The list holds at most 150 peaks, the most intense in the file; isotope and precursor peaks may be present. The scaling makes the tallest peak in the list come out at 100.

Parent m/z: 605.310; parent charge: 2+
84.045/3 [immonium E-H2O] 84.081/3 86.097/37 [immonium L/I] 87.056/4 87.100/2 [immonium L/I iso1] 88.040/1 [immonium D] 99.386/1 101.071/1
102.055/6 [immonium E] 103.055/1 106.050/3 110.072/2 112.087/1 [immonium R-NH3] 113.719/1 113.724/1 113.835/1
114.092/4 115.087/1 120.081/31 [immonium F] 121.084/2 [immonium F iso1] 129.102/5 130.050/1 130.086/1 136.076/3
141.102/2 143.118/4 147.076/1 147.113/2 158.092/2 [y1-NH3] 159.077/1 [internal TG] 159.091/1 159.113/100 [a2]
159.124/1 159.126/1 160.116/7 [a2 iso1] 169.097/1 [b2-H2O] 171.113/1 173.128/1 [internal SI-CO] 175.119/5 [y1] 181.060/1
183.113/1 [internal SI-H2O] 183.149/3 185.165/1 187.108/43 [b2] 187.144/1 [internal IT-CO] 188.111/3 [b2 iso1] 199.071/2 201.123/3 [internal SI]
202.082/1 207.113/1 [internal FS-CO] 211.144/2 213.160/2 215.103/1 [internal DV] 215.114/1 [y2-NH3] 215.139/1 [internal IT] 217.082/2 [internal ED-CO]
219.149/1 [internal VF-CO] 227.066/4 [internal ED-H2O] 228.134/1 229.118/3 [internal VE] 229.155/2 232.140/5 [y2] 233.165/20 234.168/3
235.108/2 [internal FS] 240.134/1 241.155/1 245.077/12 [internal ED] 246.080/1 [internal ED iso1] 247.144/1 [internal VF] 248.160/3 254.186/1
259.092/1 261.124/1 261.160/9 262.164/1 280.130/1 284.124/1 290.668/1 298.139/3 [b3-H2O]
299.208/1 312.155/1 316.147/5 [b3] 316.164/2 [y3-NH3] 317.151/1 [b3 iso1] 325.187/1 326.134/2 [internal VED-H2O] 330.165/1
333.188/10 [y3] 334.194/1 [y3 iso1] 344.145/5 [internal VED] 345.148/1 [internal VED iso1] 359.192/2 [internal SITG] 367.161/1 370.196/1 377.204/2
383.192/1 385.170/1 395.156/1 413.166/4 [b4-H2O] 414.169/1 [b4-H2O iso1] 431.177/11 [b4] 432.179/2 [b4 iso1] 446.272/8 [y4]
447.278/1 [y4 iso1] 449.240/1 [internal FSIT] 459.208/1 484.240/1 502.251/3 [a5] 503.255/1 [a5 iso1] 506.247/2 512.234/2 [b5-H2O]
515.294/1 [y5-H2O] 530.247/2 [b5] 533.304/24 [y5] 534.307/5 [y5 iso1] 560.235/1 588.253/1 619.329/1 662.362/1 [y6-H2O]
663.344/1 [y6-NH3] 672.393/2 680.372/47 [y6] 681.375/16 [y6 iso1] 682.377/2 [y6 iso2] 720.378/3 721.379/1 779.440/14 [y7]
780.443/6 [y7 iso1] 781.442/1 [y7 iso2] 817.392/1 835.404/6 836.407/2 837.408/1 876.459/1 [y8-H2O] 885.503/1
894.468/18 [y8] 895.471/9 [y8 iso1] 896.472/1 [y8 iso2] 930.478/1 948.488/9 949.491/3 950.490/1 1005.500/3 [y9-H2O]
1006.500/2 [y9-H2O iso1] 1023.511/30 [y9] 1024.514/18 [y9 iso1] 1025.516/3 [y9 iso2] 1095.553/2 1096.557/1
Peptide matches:
1. SVEDVFSITGR (99%)
Mods: none | Formula: C52H84N14O19 | Calculated mass: 1208.6037 Da | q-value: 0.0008 | Residues the ladder does not order: S1-V2

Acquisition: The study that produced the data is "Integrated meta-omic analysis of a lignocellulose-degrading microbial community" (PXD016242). Sample details: organism: SEM1b microbial consortium (Ruminiclostridium thermocellum, Coprothermobacter proteolyticus, Methanothermobacter thermautotrophicus and others); material: cells from culture; medium: spruce cellulose medium; time: 38 h. The digesting enzyme was trypsin. Fragmentation was carried out by HCD, with Q Exactive as the instrument.